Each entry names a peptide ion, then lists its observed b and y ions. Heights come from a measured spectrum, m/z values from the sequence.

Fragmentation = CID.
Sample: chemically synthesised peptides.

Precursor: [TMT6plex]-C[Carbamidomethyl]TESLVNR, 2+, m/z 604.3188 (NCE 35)
175.119	15 "y(1)"
289.162	9 "y(2)"
388.230	12 "y(3)"
390.201	21 "b(1)"
409.722	6 "y(7)^2+"
491.249	18 "b(2)"
501.314	12 "y(4)"
588.346	100 "y(5)"
620.291	41 "b(3)"
707.323	24 "b(4)"
717.389	12 "y(6)"
818.437	44 "y(7)"
820.407	50 "b(5)"
919.476	44 "b(6)"
1033.519	50 "b(7)"

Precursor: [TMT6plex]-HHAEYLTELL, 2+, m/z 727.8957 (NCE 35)
245.186	1 "y(2)"
367.229	2 "b(1)"
434.219	7 "b(5)^2+"
475.276	1 "y(4)"
490.761	9 "b(6)^2+"
504.288	3 "b(2)"
541.285	8 "b(7)^2+"
544.785	1 "y(9)^2+"
575.325	2 "b(3)"
588.360	2 "y(5)"
605.806	100 "b(8)^2+"
662.348	67 "b(9)^2+"
704.368	7 "b(4)"
867.431	5 "b(5)"
980.515	11 "b(6)"
1081.563	3 "b(7)"
1088.562	1 "y(9)"
1210.605	1 "b(8)"

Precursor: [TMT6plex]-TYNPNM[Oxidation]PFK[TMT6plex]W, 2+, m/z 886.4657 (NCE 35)
331.218	13 "b(1)"
494.281	21 "b(2)"
562.355	13 "y(2)"
582.807	3 "y(7)^2+"
608.324	75 "b(3)"
639.829	1 "y(8)^2+"
705.377	5 "b(4)"
709.423	3 "y(3)"
721.360	3 "y(9)^2+"
784.421	100 "b(9)^2+"
806.476	61 "y(4)"
819.420	23 "b(5)"
953.512	7 "y(5)"
966.455	25 "b(6)"
1067.555	3 "y(6)"
1164.607	44 "y(7)"
1210.576	6 "b(8)"
1278.650	15 "y(8)"
1441.714	7 "y(9)"

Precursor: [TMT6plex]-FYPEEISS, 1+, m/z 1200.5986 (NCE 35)
377.239	13 "b(1)"
540.302	58 "b(2)"
637.355	2 "b(3)"
661.304	6 "y(6)"
766.397	22 "b(4)"
824.367	13 "y(7)"
895.440	100 "b(5)"
1008.524	81 "b(6)"
1095.556	41 "b(7)"

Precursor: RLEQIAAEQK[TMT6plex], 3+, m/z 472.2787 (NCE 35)
135.600	1 "b(2)^2+"
252.671	14 "y(2)^2+"
317.192	14 "y(3)^2+"
320.692	7 "b(5)^2+"
352.711	25 "y(4)^2+"
356.211	40 "b(6)^2+"
376.276	81 "y(1)"
388.229	11 "y(5)^2+"
391.730	32 "b(7)^2+"
399.235	3 "b(3)"
444.771	9 "y(6)^2+"
456.251	100 "b(8)^2+"
504.334	61 "y(2)"
508.801	2 "y(7)^2+"
520.280	34 "b(9)^2+"
527.294	6 "b(4)"
629.864	5 "y(9)^2+"
633.377	17 "y(3)"
640.378	21 "b(5)"
704.414	12 "y(4)"
711.415	32 "b(6)"
775.451	2 "y(5)"
782.452	26 "b(7)"
911.495	7 "b(8)"

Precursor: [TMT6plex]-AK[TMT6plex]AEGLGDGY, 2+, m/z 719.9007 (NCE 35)
458.287	4 "b(5)^2+"
514.829	8 "b(6)^2+"
543.340	5 "b(7)^2+"
581.257	2 "y(6)"
600.853	100 "b(8)^2+"
629.364	8 "b(9)^2+"
658.465	4 "b(2)"
710.299	1 "y(7)"
858.545	3 "b(4)"
915.566	1 "b(5)"
1028.651	1 "b(6)"
1138.594	1 "y(9)"

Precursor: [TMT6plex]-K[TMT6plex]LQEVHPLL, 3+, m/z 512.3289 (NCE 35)
342.239	6 "y(3)"
474.779	12 "y(8)^2+"
479.298	28 "y(4)"
528.845	42 "b(5)^2+"
578.366	2 "y(5)"
597.374	100 "b(6)^2+"
1056.682	4 "b(5)"

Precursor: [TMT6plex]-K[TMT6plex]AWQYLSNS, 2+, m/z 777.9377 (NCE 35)
307.125	1 "y(3)"
420.209	1 "y(4)"
486.805	38 "b(4)^2+"
568.337	84 "b(5)^2+"
583.272	1 "y(5)"
587.428	10 "b(1)"
624.879	99 "b(6)^2+"
658.465	7 "b(2)"
668.395	61 "b(7)^2+"
711.331	9 "y(6)"
725.416	100 "b(8)^2+"
844.545	10 "b(3)"
972.603	15 "b(4)"
1135.666	10 "b(5)"
1248.750	7 "b(6)"
1335.782	2 "b(7)"

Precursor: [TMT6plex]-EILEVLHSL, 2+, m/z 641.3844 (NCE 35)
356.193	13 "y(3)"
359.213	2 "b(1)"
405.740	2 "y(7)^2+"
462.282	3 "y(8)^2+"
469.277	4 "y(4)"
472.297	2 "b(2)"
532.321	77 "b(7)^2+"
568.345	5 "y(5)"
575.837	100 "b(8)^2+"
585.381	11 "b(3)"
714.424	18 "b(4)"
813.492	34 "b(5)"
923.556	1 "y(8)"
926.576	77 "b(6)"
1063.635	1 "b(7)"

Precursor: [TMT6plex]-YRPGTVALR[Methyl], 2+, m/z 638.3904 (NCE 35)
189.135	2 "y(1)"
236.666	2 "y(4)^2+"
302.219	4 "y(2)"
315.700	2 "y(6)^2+"
364.227	2 "y(7)^2+"
373.256	7 "y(3)"
393.234	13 "b(1)"
402.732	2 "b(5)^2+"
442.277	1 "y(8)^2+"
452.266	7 "b(6)^2+"
472.324	6 "y(4)"
487.785	27 "b(7)^2+"
544.327	45 "b(8)^2+"
549.335	23 "b(2)"
573.372	26 "y(5)"
630.393	100 "y(6)"
646.387	1 "b(3)"
703.409	4 "b(4)"
727.446	58 "y(7)"
804.457	2 "b(5)"
883.547	2 "y(8)"
903.525	9 "b(6)"
974.562	14 "b(7)"
1087.646	70 "b(8)"